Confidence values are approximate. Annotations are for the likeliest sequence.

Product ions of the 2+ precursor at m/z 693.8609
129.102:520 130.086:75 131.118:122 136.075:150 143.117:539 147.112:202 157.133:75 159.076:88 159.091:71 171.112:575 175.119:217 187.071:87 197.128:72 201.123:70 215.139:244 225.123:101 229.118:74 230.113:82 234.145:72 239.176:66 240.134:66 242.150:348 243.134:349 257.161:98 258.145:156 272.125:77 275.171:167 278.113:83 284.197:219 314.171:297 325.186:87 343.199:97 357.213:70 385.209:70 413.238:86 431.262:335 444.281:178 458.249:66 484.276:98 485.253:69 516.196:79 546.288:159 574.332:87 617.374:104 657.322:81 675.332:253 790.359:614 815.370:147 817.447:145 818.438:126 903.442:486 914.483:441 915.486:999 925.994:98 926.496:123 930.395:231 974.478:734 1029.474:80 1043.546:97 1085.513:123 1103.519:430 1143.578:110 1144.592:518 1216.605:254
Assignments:
147.112: y1
275.171: y2
431.262: y4
546.288: y5
675.332: y6
790.359: y7
903.442: y8
974.478: y9
1103.519: y10
1216.605: y11
171.112: b2
284.197: b3
413.238: b4
484.276: b5
129.102: y1-18
130.086: y1-17
257.161: y2-18
258.145: y2-17
357.213: y3-17
657.322: y6-18
1085.513: y10-18
143.117: a2
201.123: internal ID-28
215.139: internal LE-28
225.123: internal LE-18
229.118: internal ID
243.134: internal LE
272.125: internal DGV
314.171: internal LEA
Suggested sequence: AVLEAIDEDGVQK
Conf.: confident, 99%
Modifications: none
Formula: C59H99N15O23
Theoretical neutral mass: 1385.7038 Da
Mass error: +2.5 ppm
Matched intensity: 57%
Cleavages seen: 10 of 12
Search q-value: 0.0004

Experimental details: The digesting enzyme was trypsin. Instrument = Orbitrap Fusion Lumos.